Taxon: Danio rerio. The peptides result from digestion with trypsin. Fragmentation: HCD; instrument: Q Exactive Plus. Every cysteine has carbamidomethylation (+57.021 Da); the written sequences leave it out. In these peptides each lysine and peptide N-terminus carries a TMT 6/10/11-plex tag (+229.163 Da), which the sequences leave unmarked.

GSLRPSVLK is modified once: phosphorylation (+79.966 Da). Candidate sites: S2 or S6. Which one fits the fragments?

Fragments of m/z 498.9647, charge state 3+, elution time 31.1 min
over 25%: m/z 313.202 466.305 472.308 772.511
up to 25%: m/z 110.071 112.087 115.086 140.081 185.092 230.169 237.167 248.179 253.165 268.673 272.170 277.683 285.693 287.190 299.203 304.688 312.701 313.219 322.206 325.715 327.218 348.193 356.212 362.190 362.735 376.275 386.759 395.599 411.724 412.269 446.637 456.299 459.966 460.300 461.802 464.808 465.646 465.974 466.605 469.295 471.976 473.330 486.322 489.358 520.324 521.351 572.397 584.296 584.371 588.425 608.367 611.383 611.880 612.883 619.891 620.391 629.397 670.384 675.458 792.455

The modification is assigned to S2: GS(ph)LRPSVLK. Placement on S2 fits b(4)++ at 362.190, y(7)++ at 521.351 and y(5)+ at 772.511; placement on S6 does not.

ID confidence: confident
Peak identities:
* 112.087 = imm(R-NH3)
* 185.092 = internal PS
* 230.169 = whole tag
* 287.190 = b(1)+
* 313.202 = b(4)-H3PO4++
* 356.212 = b(2)-H3PO4+
* 362.190 = b(4)++
* 376.275 = y(1)+
* 386.759 = y(5)++
* 456.299 = y(6)-NH3++
* 464.808 = y(6)++
* 466.305 = prec-H3PO4+++
* 469.295 = b(3)-H3PO4+
* 489.358 = y(2)+
* 521.351 = y(7)++
* 588.425 = y(3)+
* 675.458 = y(4)+
* 772.511 = y(5)+